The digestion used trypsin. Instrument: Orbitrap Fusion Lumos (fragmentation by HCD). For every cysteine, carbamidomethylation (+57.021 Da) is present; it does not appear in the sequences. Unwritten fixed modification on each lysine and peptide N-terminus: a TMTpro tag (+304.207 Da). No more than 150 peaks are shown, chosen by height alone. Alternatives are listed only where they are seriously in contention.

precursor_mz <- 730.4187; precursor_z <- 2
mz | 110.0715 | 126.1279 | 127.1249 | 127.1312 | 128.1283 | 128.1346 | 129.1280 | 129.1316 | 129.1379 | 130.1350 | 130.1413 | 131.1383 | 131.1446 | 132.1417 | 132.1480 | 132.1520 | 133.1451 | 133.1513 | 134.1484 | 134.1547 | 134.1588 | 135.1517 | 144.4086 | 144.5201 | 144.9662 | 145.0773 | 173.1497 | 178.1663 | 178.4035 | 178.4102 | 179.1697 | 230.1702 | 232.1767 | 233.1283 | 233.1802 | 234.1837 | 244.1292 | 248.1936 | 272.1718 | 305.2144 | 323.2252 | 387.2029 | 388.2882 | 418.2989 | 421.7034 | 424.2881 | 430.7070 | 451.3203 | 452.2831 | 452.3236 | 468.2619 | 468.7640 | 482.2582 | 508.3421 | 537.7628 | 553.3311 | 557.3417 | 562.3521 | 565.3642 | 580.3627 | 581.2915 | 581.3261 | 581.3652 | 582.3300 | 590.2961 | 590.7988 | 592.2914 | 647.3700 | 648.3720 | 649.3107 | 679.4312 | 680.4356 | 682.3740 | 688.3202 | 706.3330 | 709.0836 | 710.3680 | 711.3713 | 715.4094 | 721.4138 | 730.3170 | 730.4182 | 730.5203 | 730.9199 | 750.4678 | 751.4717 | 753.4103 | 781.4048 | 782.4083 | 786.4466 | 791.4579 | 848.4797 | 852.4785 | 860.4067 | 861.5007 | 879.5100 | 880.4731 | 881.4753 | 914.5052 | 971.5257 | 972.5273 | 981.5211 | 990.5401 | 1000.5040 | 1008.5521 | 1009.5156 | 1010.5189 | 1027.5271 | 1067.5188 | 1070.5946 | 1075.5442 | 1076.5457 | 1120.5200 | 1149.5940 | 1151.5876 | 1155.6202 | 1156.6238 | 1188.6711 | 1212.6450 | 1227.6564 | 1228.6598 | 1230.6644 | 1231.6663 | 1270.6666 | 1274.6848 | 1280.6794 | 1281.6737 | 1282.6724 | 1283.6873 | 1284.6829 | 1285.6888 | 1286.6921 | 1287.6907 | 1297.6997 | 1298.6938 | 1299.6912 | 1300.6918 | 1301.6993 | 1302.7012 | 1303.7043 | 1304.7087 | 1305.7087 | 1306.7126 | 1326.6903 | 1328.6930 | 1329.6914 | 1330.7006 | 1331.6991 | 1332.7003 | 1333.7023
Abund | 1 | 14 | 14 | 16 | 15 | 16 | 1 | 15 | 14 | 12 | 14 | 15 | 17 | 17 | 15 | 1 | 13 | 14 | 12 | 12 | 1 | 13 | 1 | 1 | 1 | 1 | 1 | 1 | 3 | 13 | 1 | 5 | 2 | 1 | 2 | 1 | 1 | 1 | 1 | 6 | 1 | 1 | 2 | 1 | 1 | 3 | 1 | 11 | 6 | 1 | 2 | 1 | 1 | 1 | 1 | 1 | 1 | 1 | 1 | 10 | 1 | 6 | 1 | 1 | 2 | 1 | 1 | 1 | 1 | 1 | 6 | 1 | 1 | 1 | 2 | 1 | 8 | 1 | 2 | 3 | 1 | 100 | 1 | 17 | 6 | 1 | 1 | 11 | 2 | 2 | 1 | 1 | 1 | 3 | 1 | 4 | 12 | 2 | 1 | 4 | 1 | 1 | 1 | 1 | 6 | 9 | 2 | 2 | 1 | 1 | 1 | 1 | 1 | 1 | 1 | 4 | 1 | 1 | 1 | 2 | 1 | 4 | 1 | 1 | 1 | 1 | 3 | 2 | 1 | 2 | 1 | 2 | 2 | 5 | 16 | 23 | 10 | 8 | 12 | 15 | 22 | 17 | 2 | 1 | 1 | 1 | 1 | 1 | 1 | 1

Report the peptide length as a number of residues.
Its length is 7 residues.

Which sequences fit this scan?
- FEEAVEK, probability 99%

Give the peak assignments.
126.13 tag reporter
127.12 tag reporter
127.13 tag reporter
128.13 tag reporter
128.13 tag reporter
129.13 tag reporter
129.13 tag reporter
129.14 tag reporter
130.14 tag reporter
130.14 tag reporter
131.14 tag reporter
131.14 tag reporter
132.14 tag reporter
132.15 tag reporter
132.15 tag reporter
133.15 tag reporter
133.15 tag reporter
134.15 tag reporter
134.15 tag reporter
134.16 tag reporter
135.15 tag reporter
305.21 tag ion
424.29 a1
451.32 y1
452.28 b1
452.32 y1 M+1
553.33 a2
562.35 y2-18
580.36 y2
581.33 b2
581.37 y2 M+1
582.33 b2 M+1
679.43 y3
680.44 y3 M+1
682.37 a3
710.37 b3
711.37 b3 M+1
721.41 precursor-18^2
730.42 precursor^2
730.92 precursor^2 M+1
750.47 y4
751.47 y4 M+1
753.41 a4
781.40 b4
782.41 b4 M+1
852.48 a5
861.50 y5-18
879.51 y5
880.47 b5
881.48 b5 M+1
981.52 a6
990.54 y6-18
1008.55 y6
1009.52 b6
1010.52 b6 M+1

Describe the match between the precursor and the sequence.
Calculated m/z: 730.4180; error: +0.9 ppm.